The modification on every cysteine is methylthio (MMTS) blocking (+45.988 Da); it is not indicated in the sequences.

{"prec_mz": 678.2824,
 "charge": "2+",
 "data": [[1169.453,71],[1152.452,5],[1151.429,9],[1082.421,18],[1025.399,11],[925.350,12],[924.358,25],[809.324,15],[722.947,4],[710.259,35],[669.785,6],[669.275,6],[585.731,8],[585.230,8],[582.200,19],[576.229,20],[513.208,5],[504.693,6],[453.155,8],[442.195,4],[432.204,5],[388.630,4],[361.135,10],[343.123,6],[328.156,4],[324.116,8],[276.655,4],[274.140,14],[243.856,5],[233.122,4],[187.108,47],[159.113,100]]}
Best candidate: SVSGTDVQEECR
Confidence: 99%
Protein: Nuclear autoantigenic sperm protein (NASP, P49321)
Position in protein: 244-255
Order taken from the database: S1-V2, C11-R12
What each peak is: a2 (159.113); y10 (1169.453); b2 (187.108); y5 (710.259); y7 (924.358); y10-H2O(2+) (576.229); y4 (582.200); y9 (1082.421); y6 (809.324); b3 (274.140); y8 (1025.399); internal SGTD (361.135); y10-H2O (1151.429); y10(2+) M+1 (585.731); y10(2+) (585.230); y3 (453.155); y2 (324.116); y8-NH3(2+) (504.693); parent-H2O(2+) (669.275); b5 (432.204); y8(2+) (513.208)

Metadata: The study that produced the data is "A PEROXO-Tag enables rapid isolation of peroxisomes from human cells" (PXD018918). The origin of the sample is Homo sapiens. Conditions of this sample: strain: HEK293T; material: whole-cell lysate; extract: none (whole-cell digest); pool: Control-PEROXO and HA-PEROXO cells combined, high pH fractionated. Proteolysis was carried out with trypsin. Run on Q Exactive HF-X.